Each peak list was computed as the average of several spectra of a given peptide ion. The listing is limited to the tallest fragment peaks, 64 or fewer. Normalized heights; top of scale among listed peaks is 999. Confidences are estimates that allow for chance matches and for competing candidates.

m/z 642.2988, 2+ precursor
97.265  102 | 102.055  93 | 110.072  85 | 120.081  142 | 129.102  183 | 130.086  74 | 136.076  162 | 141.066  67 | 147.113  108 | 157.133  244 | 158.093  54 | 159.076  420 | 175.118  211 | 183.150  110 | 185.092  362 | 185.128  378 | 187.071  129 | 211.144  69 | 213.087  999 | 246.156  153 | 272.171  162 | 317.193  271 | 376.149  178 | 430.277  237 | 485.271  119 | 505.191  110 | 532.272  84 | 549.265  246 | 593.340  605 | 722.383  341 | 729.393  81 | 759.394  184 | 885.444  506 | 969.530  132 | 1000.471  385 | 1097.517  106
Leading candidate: DAPDYQ(deam)YLAAR
Probability correct: 99%
Chemical formula: C57H82N14O20
Intensity explained: 77%
Source protein: Ribonucleoside-diphosphate reductase 1 subunit alpha (nrdA, P00452)
Taxon: Escherichia coli
Residues the ladder does not order: D1-A2
Labelled peaks:
97.265  102 <unassigned> | 102.055  93 <unassigned> | 110.072  85 <unassigned> | 120.081  142 <unassigned> | 129.102  183 <unassigned> | 130.086  74 <unassigned> | 136.076  162 <imm(Y)> | 141.066  67 <unassigned> | 147.113  108 <unassigned> | 157.133  244 <internal LA-CO> | 158.093  54 <y1-NH3> | 159.076  420 <a2> | 175.118  211 <y1> | 183.150  110 <unassigned> | 185.092  362 <internal PD-CO> | 185.128  378 <internal LA> | 187.071  129 <b2> | 211.144  69 <unassigned> | 213.087  999 <internal PD> | 246.156  153 <y2> | 272.171  162 <unassigned> | 317.193  271 <y3> | 376.149  178 <internal PDY> | 430.277  237 <y4> | 485.271  119 <unassigned> | 505.191  110 <internal PDYQ(deam)> | 532.272  84 <unassigned> | 549.265  246 <y9(2+)> | 593.340  605 <y5> | 722.383  341 <y6> | 729.393  81 <unassigned> | 759.394  184 <unassigned> | 885.444  506 <y7> | 969.530  132 <unassigned> | 1000.471  385 <y8> | 1097.517  106 <y9>

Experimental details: In terms of species, the sample is from Escherichia coli. The data were collected using HCD fragmentation.